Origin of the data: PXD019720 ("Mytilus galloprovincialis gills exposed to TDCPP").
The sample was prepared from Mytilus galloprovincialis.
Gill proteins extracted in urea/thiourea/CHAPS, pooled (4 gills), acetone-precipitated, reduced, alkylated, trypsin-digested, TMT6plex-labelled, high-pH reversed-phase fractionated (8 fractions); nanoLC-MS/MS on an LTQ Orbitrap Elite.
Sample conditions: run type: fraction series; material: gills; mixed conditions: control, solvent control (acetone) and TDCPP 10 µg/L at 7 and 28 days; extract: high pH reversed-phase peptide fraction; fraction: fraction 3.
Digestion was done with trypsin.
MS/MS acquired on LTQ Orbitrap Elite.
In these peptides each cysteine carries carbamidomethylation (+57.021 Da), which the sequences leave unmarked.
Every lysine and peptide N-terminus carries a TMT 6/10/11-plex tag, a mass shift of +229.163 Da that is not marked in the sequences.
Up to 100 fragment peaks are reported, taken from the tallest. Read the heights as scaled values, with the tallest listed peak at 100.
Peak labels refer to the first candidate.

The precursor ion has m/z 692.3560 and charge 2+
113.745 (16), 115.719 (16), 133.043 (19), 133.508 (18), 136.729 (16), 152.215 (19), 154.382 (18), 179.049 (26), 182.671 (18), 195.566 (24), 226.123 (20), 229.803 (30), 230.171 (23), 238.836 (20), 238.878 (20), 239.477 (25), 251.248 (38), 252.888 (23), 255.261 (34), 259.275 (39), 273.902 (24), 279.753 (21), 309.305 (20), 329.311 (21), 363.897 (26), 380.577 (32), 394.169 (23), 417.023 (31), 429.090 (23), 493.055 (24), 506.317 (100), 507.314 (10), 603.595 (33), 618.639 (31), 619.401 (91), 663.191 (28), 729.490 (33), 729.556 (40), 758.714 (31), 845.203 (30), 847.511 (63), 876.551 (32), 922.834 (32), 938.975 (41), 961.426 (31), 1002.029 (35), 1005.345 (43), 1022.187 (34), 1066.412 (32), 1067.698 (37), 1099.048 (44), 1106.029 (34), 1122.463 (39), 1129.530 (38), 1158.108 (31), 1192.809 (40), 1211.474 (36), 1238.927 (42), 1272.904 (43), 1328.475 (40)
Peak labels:
ion	m/z
C(cam) immonium	133.04
y1	179.05
cleaved tag	230.17
b2	506.32
b3	619.40
b5	847.51
Putative IDs:
1. YLLIDQETC, probability 90%
Error: +1.4 ppm | Cleavages seen: 4 of 8 | Species: Mytilus galloprovincialis